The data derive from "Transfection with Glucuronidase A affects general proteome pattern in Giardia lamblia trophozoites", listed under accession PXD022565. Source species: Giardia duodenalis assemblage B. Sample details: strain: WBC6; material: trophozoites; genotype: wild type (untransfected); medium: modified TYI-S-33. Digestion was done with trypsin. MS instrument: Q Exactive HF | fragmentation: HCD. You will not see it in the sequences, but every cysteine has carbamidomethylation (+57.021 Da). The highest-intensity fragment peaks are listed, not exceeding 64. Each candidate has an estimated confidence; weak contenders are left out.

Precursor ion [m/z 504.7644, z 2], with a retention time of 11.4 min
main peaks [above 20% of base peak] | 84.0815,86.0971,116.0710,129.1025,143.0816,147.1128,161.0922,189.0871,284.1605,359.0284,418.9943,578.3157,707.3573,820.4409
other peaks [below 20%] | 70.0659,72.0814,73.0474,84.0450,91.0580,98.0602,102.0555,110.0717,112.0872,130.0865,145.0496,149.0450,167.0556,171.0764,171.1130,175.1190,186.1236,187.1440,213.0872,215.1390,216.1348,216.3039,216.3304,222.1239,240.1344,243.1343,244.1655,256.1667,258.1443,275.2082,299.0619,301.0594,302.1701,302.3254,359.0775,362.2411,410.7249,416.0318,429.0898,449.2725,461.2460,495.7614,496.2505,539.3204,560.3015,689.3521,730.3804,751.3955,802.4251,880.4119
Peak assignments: y1 +K (147.1128), y2 +K (275.2082), y3 +S (362.2411), y4 +S (449.2725), y5 +E (578.3157), y6 +E (707.3573), y7 +L (820.4409), y7^2 (410.7249), y8^2 +T (461.2460), b2 +ST (189.0871), b3 +L (302.1701), y1-H2O (129.1025), y1-NH3 (130.0865), y4-H2O^2 (216.1348), y5-H2O (560.3015), y6-H2O (689.3521), y7-H2O (802.4251), b2-H2O (171.0764), b3-H2O (284.1605), a2 (161.0922), precursor-H2O^2 (495.7614), precursor-NH3^2 (496.2505), int. TL-CO (187.1440), int. TL (215.1390), int. LE (243.1343), immonium E-H2O (84.0450), immonium K-NH3 (84.0815), immonium L/I (86.0971), immonium E (102.0555)
Possible identities:
1. STLEESSKK [almost certain]
Modifications: none
Formula: C41H73N11O18
Precursor error: +0.7 ppm
Intensity explained: 63%
Organism: Giardia duodenalis
Precursor neutral mass: 1007.514 Da
Order not fixed by the main ion series: none